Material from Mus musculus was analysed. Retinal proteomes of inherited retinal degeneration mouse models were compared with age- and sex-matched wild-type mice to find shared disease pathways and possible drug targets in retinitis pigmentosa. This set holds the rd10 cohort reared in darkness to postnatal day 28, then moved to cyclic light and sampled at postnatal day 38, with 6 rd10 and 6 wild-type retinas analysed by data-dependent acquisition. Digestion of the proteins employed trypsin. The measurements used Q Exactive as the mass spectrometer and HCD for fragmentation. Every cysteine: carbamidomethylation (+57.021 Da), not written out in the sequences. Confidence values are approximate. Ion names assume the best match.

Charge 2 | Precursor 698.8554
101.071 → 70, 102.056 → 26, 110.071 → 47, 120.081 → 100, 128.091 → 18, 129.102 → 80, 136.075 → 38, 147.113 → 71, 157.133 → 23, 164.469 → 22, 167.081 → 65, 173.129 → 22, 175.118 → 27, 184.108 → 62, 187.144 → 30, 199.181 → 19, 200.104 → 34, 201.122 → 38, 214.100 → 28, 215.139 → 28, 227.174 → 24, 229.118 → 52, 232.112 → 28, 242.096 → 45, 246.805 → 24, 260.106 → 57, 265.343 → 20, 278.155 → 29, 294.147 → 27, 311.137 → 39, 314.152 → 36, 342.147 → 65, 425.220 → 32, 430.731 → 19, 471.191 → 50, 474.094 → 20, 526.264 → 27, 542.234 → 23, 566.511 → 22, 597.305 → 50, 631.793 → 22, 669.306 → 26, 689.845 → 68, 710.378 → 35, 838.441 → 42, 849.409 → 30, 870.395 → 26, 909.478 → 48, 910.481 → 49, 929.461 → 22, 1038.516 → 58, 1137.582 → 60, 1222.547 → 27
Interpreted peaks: y1 +K (147.113) | y2 +M (278.155) | y3 +F (425.220) | y4 +T (526.264) | y5 +A (597.305) | y6 +L (710.378) | y7 +Q (838.441) | y8 +A (909.478) | y9 +E (1038.516) | y10 +V (1137.582) | b2 +QM (260.106) | y1-H2O (129.102) | b2-H2O (242.096) | b3-NH3 (342.147) | b4-NH3 (471.191) | b5-NH3 (542.234) | b6-H2O (669.306) | a1 (101.071) | a2 (232.112) | precursor-H2O²⁺ (689.845) | int. VE-CO (201.122) | int. VE (229.118) | Imm-F (120.081) | y8 isotope (910.481)
Proposed sequence: QMVEAQLATFMK 99%
Mods: none
Calculated mass: 1395.6890 Da
Explained intensity: 59%
Protein match: Protein S100-A9 (S100a9, P31725)
Protein's organism: Mus musculus
Residues whose order the peaks leave open: Q1-M2